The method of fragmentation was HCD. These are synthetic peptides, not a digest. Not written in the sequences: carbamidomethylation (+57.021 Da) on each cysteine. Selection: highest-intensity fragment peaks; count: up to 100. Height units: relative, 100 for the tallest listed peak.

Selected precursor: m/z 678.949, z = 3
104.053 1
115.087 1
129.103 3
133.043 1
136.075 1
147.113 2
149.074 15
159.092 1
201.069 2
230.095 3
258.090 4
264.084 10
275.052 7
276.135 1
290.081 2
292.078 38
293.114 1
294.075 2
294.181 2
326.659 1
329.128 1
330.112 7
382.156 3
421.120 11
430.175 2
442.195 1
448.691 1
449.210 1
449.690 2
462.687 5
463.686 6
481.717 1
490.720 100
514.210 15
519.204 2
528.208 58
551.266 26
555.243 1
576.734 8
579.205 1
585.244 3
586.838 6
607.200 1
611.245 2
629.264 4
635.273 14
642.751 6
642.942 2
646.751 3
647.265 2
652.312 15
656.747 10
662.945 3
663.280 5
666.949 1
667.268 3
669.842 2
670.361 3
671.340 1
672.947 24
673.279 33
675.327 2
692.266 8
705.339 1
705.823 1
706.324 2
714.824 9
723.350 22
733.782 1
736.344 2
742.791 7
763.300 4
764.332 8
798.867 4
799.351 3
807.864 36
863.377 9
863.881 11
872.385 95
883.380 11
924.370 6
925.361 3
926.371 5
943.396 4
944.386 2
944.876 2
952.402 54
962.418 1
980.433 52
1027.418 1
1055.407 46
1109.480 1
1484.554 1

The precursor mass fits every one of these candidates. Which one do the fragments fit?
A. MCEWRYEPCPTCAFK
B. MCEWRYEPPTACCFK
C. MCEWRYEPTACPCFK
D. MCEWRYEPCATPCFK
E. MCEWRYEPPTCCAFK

Result: D, MCEWRYEPCATPCFK. Matches (b and y ions) = 25 for A, 23 for B, 27 for C, 31 for D and 23 for E.

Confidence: 0.99
Fragment assignments: {"147.11": "y1+", "294.18": "y2+", "551.27": "y4+", "276.14": "y4++", "652.31": "y5+", "326.66": "y5++", "723.35": "y6+", "883.38": "y7+", "442.20": "y7++", "980.43": "y8+", "490.72": "y8++", "1109.48": "y9+", "555.24": "y9++", "714.82": "y11++", "807.86": "y12++", "872.39": "y13++", "952.40": "y14++", "635.27": "y14+++", "292.08": "b2+", "421.12": "b3+", "607.20": "b4+", "763.30": "b5+", "382.16": "b5++", "926.37": "b6+", "463.69": "b6++", "1055.41": "b7+", "528.21": "b7++", "576.73": "b8++", "656.75": "b9++", "692.27": "b10++", "742.79": "b11++", "944.88": "b14++", "129.10": "y1-H2O+", "705.34": "y6-H2O+", "706.32": "y6-NH3+", "962.42": "y8-H2O+", "481.72": "y8-H2O++", "705.82": "y11-H2O++", "799.35": "y12-NH3++", "863.38": "y13-H2O++", "943.40": "y14-H2O++", "519.20": "b7-H2O++", "733.78": "b11-H2O++", "264.08": "a2+", "579.21": "a4+", "1027.42": "a7+", "672.95": "precursor-H2O+++", "673.28": "precursor-NH3+++", "230.10": "internal PC-CO", "258.09": "internal PC", "290.08": "internal CE", "293.11": "internal YE", "329.13": "internal PCA", "430.18": "internal PCAT", "104.05": "immonium M", "133.04": "immonium C(cam)", "136.08": "immonium Y", "159.09": "immonium W", "863.88": "y13-H2O++ M+1"}